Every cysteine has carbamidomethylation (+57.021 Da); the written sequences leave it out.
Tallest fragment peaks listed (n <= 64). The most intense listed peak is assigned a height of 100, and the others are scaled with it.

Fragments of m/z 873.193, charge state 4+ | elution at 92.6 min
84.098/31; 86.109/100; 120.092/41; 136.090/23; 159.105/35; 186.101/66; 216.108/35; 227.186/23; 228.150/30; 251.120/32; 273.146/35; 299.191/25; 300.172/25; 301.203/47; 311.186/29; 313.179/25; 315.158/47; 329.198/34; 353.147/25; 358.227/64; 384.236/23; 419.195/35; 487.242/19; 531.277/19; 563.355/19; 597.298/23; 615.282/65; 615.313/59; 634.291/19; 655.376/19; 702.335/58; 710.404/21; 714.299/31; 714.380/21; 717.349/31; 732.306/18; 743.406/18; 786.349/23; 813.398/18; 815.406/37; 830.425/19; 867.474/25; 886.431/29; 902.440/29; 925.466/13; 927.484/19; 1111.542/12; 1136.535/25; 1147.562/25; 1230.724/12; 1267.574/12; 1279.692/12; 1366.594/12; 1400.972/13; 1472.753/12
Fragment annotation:
251.120 → y(5)-NH3++
353.147 → b(4)-NH3
419.195 → internal SPAY
615.282 → y(6)
634.291 → y(12)++
702.335 → y(7)
714.299 → b(7)-H2O
732.306 → b(7)
786.349 → b(8)-NH3
815.406 → y(8)
886.431 → y(9)
902.440 → b(9)
1111.542 → b(11)-NH3
1136.535 → y(11)
1267.574 → y(12)
1366.594 → y(13)
Peptide call: ANSPAYQAVLLALNAAAGLWQVMSYAISPCGPGK
Certainty: 60%
Alternative assignments: none found

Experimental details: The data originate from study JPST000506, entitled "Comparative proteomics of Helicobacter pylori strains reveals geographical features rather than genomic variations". Experimental condition: organism: Helicobacter pylori. The protein sample was treated with trypsin for digestion.